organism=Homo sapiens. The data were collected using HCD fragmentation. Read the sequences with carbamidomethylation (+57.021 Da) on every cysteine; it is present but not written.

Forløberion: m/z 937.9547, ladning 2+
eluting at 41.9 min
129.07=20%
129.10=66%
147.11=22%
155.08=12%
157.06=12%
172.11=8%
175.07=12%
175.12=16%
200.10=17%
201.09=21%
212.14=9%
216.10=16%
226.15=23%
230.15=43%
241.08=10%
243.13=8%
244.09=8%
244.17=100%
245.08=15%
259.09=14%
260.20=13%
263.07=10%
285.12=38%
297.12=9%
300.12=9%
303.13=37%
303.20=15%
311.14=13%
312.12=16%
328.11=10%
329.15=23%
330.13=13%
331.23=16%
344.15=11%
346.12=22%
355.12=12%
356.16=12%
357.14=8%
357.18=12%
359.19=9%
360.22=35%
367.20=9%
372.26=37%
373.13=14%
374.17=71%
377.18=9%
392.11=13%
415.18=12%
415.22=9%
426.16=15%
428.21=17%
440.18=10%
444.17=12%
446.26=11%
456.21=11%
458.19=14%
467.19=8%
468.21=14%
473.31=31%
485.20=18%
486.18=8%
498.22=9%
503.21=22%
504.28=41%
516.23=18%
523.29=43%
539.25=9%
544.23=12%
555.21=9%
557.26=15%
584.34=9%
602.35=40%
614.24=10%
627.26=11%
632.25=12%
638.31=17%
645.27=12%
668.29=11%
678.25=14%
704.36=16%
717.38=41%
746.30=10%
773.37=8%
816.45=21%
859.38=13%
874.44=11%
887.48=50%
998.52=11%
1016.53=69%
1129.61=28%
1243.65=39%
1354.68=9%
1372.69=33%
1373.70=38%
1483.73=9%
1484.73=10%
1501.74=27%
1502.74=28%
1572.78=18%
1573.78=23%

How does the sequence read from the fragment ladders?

With a charge of 2+, the precursor at m/z 937.9547 amounts to 1873.895 Da as a neutral molecule.

Stepping through the y ions from the C-terminus, beginning from water plus a proton (19.018):
y1 147.11: +128.09 = K
y2 244.17: +97.06 = P
y3 372.26: +128.09 = K
y4 473.31: +101.05 = T
y5 602.35: +129.04 = E
y6 717.38: +115.03 = D
y7 816.45: +99.07 = V
y8 887.48: +71.03 = A
y9 1016.53: +129.05 = E
y10 1129.61: +113.08 = L/I
y11 1243.65: +114.04 = N
y12 1372.69: +129.04 = E
y13 1501.74: +129.05 = E
y14 1572.78: +71.04 = A
Spacing between the final y ion and MH+: 302.12 = an unassigned stretch

b ions, from the N-terminus, starting at a proton (1.007):
b2 175.07: +174.06 = maybe S + S
b3 303.13: +128.06 = Q
b4 374.17: +71.04 = A
b5 503.21: +129.04 = E
b6 632.25: +129.04 = E
b7 746.30: +114.05 = N
b8 859.38: +113.08 = L/I

Result: (174.06 Da)QAEENLEAVDETKPK, incomplete where a mass is shown. Any L could be I.

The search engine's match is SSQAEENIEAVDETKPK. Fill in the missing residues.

- SS: calculated 174.064, observed 174.06
Total: 1873.891 Da calculated, 1873.895 Da from the precursor.

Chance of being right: 99%
Annotation:
147.11,y1+
244.17,y2+
372.26,y3+
473.31,y4+
602.35,y5+
717.38,y6+
816.45,y7+
887.48,y8+
1016.53,y9+
1129.61,y10+
1243.65,y11+
1372.69,y12+
1501.74,y13+
1572.78,y14+
175.07,b2+
303.13,b3+
374.17,b4+
503.21,b5+
632.25,b6+
746.30,b7+
859.38,b8+
129.10,y1-H2O+
226.15,y2-H2O+
584.34,y5-H2O+
998.52,y9-H2O+
1354.68,y12-H2O+
1483.73,y13-H2O+
157.06,b2-H2O+
285.12,b3-H2O+
356.16,b4-H2O+
357.14,b4-NH3+
485.20,b5-H2O+
486.18,b5-NH3+
614.24,b6-H2O+
172.11,int(QA-CO)
200.10,int(QA)
201.09,int(AE)
212.14,int(TK-H2O)
216.10,int(SQ)
230.15,int(TK)
241.08,int(EE-H2O)
243.13,int(IE)
244.09,int(EN)
245.08,int(DE)
259.09,int(EE)
311.14,int(QAE-H2O)
312.12,int(AEE-H2O)
328.11,int(DET-H2O)
329.15,int(QAE)
330.13,int(AEE)
344.15,int(VDE)
346.12,int(DET)
355.12,int(EEN-H2O)
357.18,int(ENI)
359.19,int(ETK)
373.13,int(EEN)
415.18,int(EAVD)
428.21,int(NIEA)
444.17,int(AEEN)
458.19,int(QAEE)
1373.70,y12+ isotope
1484.73,y13-H2O+ isotope
1502.74,y13+ isotope
1573.78,y14+ isotope